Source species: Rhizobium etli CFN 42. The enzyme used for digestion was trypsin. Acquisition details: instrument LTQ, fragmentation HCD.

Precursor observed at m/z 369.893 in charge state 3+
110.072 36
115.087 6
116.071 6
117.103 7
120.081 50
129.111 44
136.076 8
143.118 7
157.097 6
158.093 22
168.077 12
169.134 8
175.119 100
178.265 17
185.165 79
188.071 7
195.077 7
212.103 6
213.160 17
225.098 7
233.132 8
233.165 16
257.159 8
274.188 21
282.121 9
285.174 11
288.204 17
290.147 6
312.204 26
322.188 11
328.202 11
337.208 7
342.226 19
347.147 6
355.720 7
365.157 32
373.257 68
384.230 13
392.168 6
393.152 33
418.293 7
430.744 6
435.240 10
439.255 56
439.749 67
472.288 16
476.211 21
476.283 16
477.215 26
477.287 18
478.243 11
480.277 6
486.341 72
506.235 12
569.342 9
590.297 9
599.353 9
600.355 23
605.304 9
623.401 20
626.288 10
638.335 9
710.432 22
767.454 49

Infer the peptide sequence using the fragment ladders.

The precursor at m/z 369.893, charge 3+, has a neutral mass of 1106.657 Da.

We read the y series from the C-terminus, starting from water plus a proton (19.018):
y1 175.119: +156.101 = R
y2 274.188: +99.069 = V
y3 373.257: +99.069 = V
y4 486.341: +113.084 = L/I
y5 623.401: +137.060 = H
y6 710.432: +87.031 = S
y7 767.454: +57.022 = G
Gap from the last y ion to MH+: 340.21 = unidentified residues

Sequence with mass gaps: [340.21 Da]GSHLVVR. Any L could be I.

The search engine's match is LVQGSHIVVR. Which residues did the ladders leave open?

340.21 Da is LVQ, whose residues add up to 340.211.
Calculated mass 1106.656 Da; observed 1106.657 Da.

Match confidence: confident, 99%
What each peak is: 110.072: imm(H), 158.093: y1-NH3, 175.119: y1, 185.165: a2, 213.160: b2, 225.098: int. SH, 257.159: y2-NH3, 274.188: y2, 282.121: int. GSH, 312.204: y5^2+, 355.720: y6^2+, 373.257: y3, 384.230: y7^2+, 439.255: y8-H2O^2+, 439.749: y8-NH3^2+, 486.341: y4, 605.304: b6-NH3, 623.401: y5, 710.432: y6, 767.454: y7